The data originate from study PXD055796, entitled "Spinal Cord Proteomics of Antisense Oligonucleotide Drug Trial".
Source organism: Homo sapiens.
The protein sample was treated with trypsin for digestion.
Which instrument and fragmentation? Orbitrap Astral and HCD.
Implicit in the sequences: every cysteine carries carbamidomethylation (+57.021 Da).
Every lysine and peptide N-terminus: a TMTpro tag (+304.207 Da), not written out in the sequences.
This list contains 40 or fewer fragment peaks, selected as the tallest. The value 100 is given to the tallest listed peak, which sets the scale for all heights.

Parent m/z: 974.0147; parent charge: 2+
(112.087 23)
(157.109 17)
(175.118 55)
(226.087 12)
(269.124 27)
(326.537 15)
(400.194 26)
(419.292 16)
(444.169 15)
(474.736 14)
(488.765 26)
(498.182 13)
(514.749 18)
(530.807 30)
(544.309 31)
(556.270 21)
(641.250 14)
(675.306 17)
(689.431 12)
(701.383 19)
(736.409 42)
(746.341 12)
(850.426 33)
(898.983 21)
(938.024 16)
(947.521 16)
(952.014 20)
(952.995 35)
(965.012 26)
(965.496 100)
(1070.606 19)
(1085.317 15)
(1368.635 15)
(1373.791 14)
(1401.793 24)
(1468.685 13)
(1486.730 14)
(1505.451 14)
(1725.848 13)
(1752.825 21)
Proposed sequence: RQQEELLAEENQR
Certainty: probable
Mods: only the fixed ones
Molecular formula: C74[13C]7H136N24[15N]2O29
Theoretical neutral mass: 1946.0142 Da
Share of listed intensity explained: 41%
Bonds covered: 5 of 12
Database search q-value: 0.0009
Measured neutral mass: 1946.015 Da
Fragment assignments: Imm-R-NH3 at 112.087, y1-H2O at 157.109, y1 at 175.118, y3-NH3 at 400.194, AEEN internal at 444.169, y5 at 675.306, a3 at 689.431, b9^2 at 701.383, y6 at 746.341, p-H2O^2 at 965.012, p-NH3^2 at 965.496, b6-H2O at 1070.606, y12-H2O at 1468.685, y12 at 1486.730